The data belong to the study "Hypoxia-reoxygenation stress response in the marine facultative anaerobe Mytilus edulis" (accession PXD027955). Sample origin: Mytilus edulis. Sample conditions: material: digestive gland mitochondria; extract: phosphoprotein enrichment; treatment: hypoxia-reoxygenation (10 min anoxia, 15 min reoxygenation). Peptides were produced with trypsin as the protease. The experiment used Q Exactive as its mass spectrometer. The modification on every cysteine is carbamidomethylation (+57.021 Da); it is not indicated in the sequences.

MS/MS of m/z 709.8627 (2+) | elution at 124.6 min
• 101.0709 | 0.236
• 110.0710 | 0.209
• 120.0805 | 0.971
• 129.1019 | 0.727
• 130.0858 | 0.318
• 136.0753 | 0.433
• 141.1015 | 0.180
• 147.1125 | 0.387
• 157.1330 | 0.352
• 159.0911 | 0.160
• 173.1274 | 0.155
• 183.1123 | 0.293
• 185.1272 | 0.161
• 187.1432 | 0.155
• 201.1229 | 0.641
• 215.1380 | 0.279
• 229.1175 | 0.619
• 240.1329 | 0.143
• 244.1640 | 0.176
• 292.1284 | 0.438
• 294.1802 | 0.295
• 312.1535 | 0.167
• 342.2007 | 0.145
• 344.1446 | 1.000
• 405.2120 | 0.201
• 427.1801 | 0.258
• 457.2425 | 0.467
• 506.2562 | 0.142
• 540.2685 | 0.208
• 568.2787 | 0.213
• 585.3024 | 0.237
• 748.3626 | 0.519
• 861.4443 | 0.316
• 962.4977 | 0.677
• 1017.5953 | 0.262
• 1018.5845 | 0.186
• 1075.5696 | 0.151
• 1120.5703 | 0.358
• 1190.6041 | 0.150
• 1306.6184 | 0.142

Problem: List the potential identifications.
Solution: LDN(deam)LTLYQYFK
Match confidence: near certain

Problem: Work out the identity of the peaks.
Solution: y1 (147.1125), y2 (294.1802), y3 (457.2425), y4 (585.3024), y5 (748.3626), y6 (861.4443), y8 (1075.5696), y9 (1190.6041), b2 (229.1175), b3 (344.1446), y1-18 (129.1019), y1-17 (130.0858), y4-17 (568.2787), b5-18 (540.2685), a2 (201.1229), int LT-28 (187.1432), int LT (215.1380), int YQ (292.1284), int LYQ (405.2120), int TLYQ (506.2562), immonium Q (101.0709), immonium F (120.0805), immonium Y (136.0753)